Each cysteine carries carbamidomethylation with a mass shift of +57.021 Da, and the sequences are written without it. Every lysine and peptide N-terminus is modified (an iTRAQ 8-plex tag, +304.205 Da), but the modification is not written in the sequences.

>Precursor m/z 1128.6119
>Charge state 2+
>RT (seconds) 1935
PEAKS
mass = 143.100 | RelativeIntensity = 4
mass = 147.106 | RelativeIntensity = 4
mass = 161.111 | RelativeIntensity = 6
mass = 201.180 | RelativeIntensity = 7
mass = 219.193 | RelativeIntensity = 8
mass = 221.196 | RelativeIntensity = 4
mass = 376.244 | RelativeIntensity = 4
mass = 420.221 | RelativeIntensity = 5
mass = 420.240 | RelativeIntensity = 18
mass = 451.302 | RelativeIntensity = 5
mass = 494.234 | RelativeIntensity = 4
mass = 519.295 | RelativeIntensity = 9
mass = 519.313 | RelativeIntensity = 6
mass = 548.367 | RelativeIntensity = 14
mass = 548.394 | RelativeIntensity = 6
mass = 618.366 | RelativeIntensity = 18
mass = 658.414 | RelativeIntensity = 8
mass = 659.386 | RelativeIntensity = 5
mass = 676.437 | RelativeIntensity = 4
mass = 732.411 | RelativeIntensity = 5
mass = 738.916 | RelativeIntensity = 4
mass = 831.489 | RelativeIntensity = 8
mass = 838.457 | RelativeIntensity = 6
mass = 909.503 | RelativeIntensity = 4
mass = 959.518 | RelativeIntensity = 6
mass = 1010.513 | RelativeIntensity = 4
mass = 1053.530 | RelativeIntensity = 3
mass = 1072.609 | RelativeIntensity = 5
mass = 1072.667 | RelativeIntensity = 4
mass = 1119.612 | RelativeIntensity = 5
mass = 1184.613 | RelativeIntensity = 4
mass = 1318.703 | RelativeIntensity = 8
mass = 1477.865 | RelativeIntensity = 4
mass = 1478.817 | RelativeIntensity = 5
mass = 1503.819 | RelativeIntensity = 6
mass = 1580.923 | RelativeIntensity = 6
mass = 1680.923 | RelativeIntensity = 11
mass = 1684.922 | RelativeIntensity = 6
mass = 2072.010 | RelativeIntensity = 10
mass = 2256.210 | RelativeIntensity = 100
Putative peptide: DVVGGVQIMDFDQPK
Reliability: very strong
Modifications: only the fixed ones
Formula: C86[13C]14H162N24[15N]2O30S
Monoisotopic mass: 2255.2081 Da
Precursor error: +0.5 ppm
Intensity explained: 54%
Backbone bonds with an ion: 9 of 14
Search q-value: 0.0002
Protein match: Uncharacterized protein (Ahy_B03g066699, A0A445A4Y2)
Location: 417-431
Organism: Arachis hypogaea
Neutral mass: 2255.209 Da
Order taken from the database: Q7-I8, M9-D10, F11-D12, P14-K15
Fragment annotation: b1 = 420.24, b2 = 519.31, y2 = 548.37, b3 = 618.37, y3 = 676.44, b5 = 732.41, b6 = 831.49, p-H2O 2+ = 1119.61, y7 = 1184.61, b10 = 1318.70, p = 2256.21

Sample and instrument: Species sampled: Arachis hypogaea. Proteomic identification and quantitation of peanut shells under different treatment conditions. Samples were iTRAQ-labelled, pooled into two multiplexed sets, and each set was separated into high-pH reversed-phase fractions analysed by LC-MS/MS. Sample conditions: run type: fraction series; material: shell; extract: high-pH reversed-phase peptide fraction; itraq channels: mixed treatment conditions. Peptides were produced with trypsin as the protease. For these measurements the instrument was TripleTOF 5600.